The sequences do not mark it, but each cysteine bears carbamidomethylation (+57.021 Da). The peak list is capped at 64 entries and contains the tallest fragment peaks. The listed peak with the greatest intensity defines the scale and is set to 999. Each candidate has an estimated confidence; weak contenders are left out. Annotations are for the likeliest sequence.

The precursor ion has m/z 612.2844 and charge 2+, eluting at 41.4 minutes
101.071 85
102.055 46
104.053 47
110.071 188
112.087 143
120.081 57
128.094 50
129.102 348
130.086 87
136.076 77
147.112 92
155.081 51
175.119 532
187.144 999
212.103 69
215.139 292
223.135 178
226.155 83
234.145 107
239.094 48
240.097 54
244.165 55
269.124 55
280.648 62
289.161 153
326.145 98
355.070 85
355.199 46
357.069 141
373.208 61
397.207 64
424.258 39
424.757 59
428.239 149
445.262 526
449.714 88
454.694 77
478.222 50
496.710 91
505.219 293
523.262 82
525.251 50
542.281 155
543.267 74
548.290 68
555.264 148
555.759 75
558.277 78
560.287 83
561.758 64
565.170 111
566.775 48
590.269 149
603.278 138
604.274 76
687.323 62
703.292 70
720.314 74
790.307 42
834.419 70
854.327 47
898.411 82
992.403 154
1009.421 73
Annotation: y1 +R (175.119); y3 +NR (445.262); y4 +N(deam) (560.287); y5 +C (720.314); y7^2 +GM (454.694); y8 +T (1009.421); y8^2 (505.219); y9^2 +I (561.758); b2 +TI (215.139); b4 +TG (373.208); y3-NH3 (428.239); y4-H2O (542.281); y4-NH3 (543.267); y5-NH3 (703.292); y8-NH3 (992.403); y8-NH3^2 (496.710); b4-H2O (355.199); a2 (187.144); p-H2O^2 (603.278); M immonium (104.053); R-NH3 immonium (112.087)
First choice: TITGMCN(deam)NRR 99%
Modifications: deamidation on N7
Theoretical neutral mass: 1222.5547 Da
Backbone bonds with an ion: 8 of 9
Protein: Myeloperoxidase (MPO, P05164)
Residues: 175-184
Precursor neutral mass: 1222.554 Da

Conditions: This sample is of Homo sapiens origin. Sample details: strain: primary erythroid progenitor (CFU-E) cells; material: whole cell lysate; clinical group: healthy donor; treatment: unstimulated, growth factor deprived; method: label-free LC-MS/MS, Q Exactive. Protease used: trypsin. The fragments were produced by HCD.